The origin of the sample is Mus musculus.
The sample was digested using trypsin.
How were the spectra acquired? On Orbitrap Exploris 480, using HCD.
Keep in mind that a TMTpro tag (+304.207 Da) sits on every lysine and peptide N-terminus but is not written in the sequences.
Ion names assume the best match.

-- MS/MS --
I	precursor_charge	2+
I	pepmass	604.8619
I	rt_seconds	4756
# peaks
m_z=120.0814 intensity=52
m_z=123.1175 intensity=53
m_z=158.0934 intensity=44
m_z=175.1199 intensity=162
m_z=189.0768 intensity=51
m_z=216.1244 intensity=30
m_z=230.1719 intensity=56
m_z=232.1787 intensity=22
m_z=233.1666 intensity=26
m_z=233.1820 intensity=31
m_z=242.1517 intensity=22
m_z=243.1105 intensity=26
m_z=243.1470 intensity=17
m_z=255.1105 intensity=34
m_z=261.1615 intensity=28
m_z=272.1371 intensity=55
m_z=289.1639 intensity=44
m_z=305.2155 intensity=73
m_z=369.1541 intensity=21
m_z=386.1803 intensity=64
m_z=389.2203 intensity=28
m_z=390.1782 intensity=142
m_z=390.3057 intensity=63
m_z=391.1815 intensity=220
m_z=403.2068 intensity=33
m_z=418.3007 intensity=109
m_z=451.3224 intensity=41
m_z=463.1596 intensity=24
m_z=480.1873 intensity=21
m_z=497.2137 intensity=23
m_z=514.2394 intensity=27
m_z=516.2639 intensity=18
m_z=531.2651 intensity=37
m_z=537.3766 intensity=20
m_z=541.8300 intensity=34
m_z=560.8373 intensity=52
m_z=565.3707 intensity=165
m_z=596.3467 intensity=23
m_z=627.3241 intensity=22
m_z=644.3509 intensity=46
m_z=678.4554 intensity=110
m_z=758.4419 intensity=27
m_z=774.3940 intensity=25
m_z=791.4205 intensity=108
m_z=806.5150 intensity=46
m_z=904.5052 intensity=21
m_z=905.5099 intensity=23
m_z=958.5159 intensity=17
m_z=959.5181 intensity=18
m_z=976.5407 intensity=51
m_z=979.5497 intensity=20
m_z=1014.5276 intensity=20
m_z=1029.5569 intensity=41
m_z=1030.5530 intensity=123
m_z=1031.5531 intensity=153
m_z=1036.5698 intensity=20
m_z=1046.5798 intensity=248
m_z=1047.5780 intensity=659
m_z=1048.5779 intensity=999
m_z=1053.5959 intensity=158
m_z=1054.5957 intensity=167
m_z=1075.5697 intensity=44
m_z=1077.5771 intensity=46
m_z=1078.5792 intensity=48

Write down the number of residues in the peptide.
Residues: 7.

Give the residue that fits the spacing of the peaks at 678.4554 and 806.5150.
They sit 128.0596 apart, and that matches glutamine (Q) (residue mass 128.0586).

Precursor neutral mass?
The calculation (m/z − 1.00728) × 2 returns 1207.709 Da.

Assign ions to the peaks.
y1 +R at 175.12, y2 +N at 289.16, y3 +N at 403.21, y4 +Q at 531.27, y5 +L at 644.35, y6 +F at 791.42, b1 +I at 418.30, b2 +F at 565.37, b3 +L at 678.46, b4 +Q at 806.52, y1-NH3 at 158.09, y2-NH3 at 272.14, y3-NH3 at 386.18, y4-NH3 at 514.24, y5-NH3 at 627.32, y6-NH3 at 774.39, a1 at 390.31, a2 at 537.38, precursor-NH3²⁺ at 596.35, FLQ internal at 389.22, F immonium at 120.08, whole tag at 305.22

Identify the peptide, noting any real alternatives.
IFLQNNR
Conf.: 99%
Could also be: none in contention